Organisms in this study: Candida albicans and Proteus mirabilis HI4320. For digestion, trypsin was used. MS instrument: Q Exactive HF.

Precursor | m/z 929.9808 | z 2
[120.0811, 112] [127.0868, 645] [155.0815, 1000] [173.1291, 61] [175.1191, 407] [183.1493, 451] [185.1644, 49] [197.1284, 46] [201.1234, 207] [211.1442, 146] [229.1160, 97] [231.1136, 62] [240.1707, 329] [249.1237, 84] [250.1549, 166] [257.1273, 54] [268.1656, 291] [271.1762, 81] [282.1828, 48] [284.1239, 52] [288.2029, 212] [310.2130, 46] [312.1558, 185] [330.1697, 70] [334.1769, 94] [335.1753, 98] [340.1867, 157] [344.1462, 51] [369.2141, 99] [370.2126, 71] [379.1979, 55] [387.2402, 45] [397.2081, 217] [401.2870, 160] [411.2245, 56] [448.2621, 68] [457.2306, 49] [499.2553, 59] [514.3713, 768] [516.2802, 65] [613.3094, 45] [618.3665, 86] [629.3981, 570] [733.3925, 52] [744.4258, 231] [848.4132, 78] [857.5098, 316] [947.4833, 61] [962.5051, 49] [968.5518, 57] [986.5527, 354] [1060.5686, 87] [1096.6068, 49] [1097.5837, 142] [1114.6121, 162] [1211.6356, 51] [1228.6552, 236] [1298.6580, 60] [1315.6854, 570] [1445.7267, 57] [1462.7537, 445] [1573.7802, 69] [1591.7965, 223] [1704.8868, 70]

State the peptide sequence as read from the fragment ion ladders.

For the precursor at m/z 929.9808 in charge state 2+, the neutral mass is 1857.947 Da.

y series, C-terminal end first, starting from the mass of water plus a proton (19.018):
y1 175.1191: +156.1013 = R
y2 288.2029: +113.0838 = L/I
y3 401.2870: +113.0841 = L/I
y4 514.3713: +113.0843 = L/I
y5 629.3981: +115.0268 = D
y6 744.4258: +115.0277 = D
y7 857.5098: +113.0840 = L/I
y8 986.5527: +129.0429 = E
y9 1114.6121: +128.0594 = Q
y10 1228.6552: +114.0431 = N
y11 1315.6854: +87.0302 = S
y12 1462.7537: +147.0683 = F
y13 1591.7965: +129.0428 = E
y14 1704.8868: +113.0903 = L/I
From the last y ion to the whole peptide (MH+): 154.07 = a mass that would fit G + P

From the N-terminus, the b series, with one proton (1.007) as its origin:
b2 155.0815: +154.0742 = a mass that would fit G + P
b3 268.1656: +113.0841 = L/I
b4 397.2081: +129.0425 = E

Partial sequence: [154.0742 Da]LEFSNQELDDLLLR. Each L may be isoleucine.

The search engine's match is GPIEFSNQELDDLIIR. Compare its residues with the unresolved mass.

- GP: calculated 154.074, observed 154.0742
The whole peptide comes to 1857.947 Da, against 1857.947 measured.

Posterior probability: 0.99
Assignments: 155.0815 is b2, 514.3713 is y4, 127.0868 is a2, 629.3981 is y5, 1315.6854 is y11, 183.1493 is internal PI-CO, 1462.7537 is y12, 175.1191 is y1, 986.5527 is y8, 240.1707 is a3, 857.5098 is y7, 268.1656 is b3, 1228.6552 is y10, 744.4258 is y6, 1591.7965 is y13, 397.2081 is b4, 288.2029 is y2, 250.1549 is b3-H2O, 1114.6121 is y9, 401.2870 is y3, 340.1867 is internal PIE, 211.1442 is internal PI, 1097.5837 is y9-NH3, 120.0811 is imm. F, 369.2141 is a4, 271.1762 is y2-NH3, 1704.8868 is y14, 1573.7802 is y13-H2O, 1298.6580 is y11-NH3, 1445.7267 is y12-NH3, 379.1979 is b4-H2O, 1211.6356 is y10-NH3, 344.1462 is internal LDD, 457.2306 is internal LDDL, 1096.6068 is y9-H2O
Likely co-fragmented peptide: DLTVGNTVLVDDGLIGMK [z=2] - 229.1160 is b2, 335.1753 is y3, 448.2621 is y4, 618.3665 is y6, 733.3925 is y7, 848.4132 is y8, 947.4833 is y9, 1060.5686 is y10